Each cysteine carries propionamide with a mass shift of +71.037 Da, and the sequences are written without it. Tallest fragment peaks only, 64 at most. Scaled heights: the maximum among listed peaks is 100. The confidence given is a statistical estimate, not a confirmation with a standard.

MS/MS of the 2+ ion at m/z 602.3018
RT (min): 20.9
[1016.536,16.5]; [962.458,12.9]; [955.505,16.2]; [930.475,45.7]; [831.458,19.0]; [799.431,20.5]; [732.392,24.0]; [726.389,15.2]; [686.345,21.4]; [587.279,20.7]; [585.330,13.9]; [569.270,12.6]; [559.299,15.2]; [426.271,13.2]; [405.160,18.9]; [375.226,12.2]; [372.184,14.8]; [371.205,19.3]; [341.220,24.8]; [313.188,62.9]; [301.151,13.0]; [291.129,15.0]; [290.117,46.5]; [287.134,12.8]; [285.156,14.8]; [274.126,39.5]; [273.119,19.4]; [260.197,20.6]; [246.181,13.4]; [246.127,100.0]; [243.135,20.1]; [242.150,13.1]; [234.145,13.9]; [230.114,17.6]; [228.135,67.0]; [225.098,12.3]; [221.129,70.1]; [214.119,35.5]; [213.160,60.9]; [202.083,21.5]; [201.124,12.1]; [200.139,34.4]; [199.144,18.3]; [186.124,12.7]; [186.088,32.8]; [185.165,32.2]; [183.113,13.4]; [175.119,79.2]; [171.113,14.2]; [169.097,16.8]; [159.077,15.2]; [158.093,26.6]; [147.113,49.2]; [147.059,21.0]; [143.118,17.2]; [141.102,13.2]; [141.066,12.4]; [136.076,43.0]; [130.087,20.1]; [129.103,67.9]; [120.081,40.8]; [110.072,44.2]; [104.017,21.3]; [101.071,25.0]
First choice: CVMLVTDHSK
How sure: probable
Lower-ranked matches: none
PTMs: only the fixed ones; Formula: C50H86N14O16S2; Precursor mass error: +8.5 ppm; Cleavages seen: 7 of 9; Order not fixed by the main ion series: C1-V2, T6-D7
Fragment annotation:
[1016.536,16.5] <?>; [962.458,12.9] <?>; [955.505,16.2] <?>; [930.475,45.7] <y8>; [831.458,19.0] <?>; [799.431,20.5] <y7>; [732.392,24.0] <?>; [726.389,15.2] <?>; [686.345,21.4] <y6>; [587.279,20.7] <y5>; [585.330,13.9] <?>; [569.270,12.6] <y5-H2O>; [559.299,15.2] <?>; [426.271,13.2] <?>; [405.160,18.9] <b3>; [375.226,12.2] <?>; [372.184,14.8] <?>; [371.205,19.3] <y3>; [341.220,24.8] <?>; [313.188,62.9] <?>; [301.151,13.0] <?>; [291.129,15.0] <?>; [290.117,46.5] <?>; [287.134,12.8] <?>; [285.156,14.8] <?>; [274.126,39.5] <b2>; [273.119,19.4] <?>; [260.197,20.6] <?>; [246.181,13.4] <?>; [246.127,100.0] <a2>; [243.135,20.1] <?>; [242.150,13.1] <?>; [234.145,13.9] <y2>; [230.114,17.6] <?>; [228.135,67.0] <?>; [225.098,12.3] <?>; [221.129,70.1] <?>; [214.119,35.5] <?>; [213.160,60.9] <?>; [202.083,21.5] <?>; [201.124,12.1] <?>; [200.139,34.4] <?>; [199.144,18.3] <?>; [186.124,12.7] <?>; [186.088,32.8] <?>; [185.165,32.2] <?>; [183.113,13.4] <?>; [175.119,79.2] <?>; [171.113,14.2] <?>; [169.097,16.8] <?>; [159.077,15.2] <?>; [158.093,26.6] <?>; [147.113,49.2] <y1>; [147.059,21.0] <a1>; [143.118,17.2] <?>; [141.102,13.2] <?>; [141.066,12.4] <?>; [136.076,43.0] <?>; [130.087,20.1] <y1-NH3>; [129.103,67.9] <y1-H2O>; [120.081,40.8] <?>; [110.072,44.2] <imm. H>; [104.017,21.3] <?>; [101.071,25.0] <?>

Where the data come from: Digested with trypsin. MS/MS acquired on Q Exactive.